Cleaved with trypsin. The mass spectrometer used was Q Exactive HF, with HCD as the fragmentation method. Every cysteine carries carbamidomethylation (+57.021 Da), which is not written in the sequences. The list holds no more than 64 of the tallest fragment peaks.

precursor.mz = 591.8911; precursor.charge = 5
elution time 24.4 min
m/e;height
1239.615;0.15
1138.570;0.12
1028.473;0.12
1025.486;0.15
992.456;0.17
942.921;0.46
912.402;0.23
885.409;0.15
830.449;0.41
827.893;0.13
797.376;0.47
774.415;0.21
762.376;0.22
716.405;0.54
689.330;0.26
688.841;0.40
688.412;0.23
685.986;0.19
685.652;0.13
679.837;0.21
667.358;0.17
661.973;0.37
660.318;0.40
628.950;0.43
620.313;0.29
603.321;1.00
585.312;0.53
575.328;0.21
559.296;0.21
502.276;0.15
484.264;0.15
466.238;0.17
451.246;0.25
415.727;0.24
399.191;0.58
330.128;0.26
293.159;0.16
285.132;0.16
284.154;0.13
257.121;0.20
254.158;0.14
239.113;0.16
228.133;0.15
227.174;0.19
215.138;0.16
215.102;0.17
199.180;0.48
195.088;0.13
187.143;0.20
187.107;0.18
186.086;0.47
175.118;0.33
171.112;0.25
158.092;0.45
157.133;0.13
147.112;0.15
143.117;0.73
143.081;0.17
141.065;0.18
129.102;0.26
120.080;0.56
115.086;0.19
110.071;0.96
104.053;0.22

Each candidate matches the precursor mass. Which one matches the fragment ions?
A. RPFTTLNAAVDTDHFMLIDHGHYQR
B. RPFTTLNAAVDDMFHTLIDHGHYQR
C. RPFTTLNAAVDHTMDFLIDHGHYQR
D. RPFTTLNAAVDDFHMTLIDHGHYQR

B
A count of matched b and y ions gives 21 for A, 26 for B, 21 for C and 24 for D.

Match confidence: very strong
Interpreted peaks: 175.118 y1 | 466.238 y3 | 660.318 y5 | 797.376 y6 | 399.191 y6^2 | 912.402 y7 | 1025.486 y8 | 1138.570 y9 | 1239.615 y10 | 620.313 y10^2 | 688.841 y11^2 | 762.376 y12^2 | 827.893 y13^2 | 885.409 y14^2 | 942.921 y15^2 | 628.950 y15^3 | 992.456 y16^2 | 661.973 y16^3 | 685.652 y17^3 | 254.158 b2 | 502.276 b4 | 603.321 b5 | 716.405 b6 | 830.449 b7 | 415.727 b7^2 | 451.246 b8^2 | 158.092 y1-NH3 | 679.837 y11-H2O^2 | 484.264 b4-H2O | 585.312 b5-H2O | 293.159 b5-H2O^2 | 575.328 a5 | 688.412 a6 | 115.086 AA-CO internal | 143.081 AA internal | 143.117 AV-CO internal | 171.112 AV internal | 186.086 NA internal | 187.107 VD-CO internal | 187.143 TL-CO internal | 195.088 HG internal | 199.180 LI-CO internal | 215.102 VD internal | 215.138 TL internal | 227.174 LI internal | 228.133 LN internal | 239.113 HT internal | 257.121 NAA internal | 285.132 FH internal | 330.128 VDD internal | 104.053 imm. M | 110.071 imm. H | 120.080 imm. F | 685.986 y17^3 iso1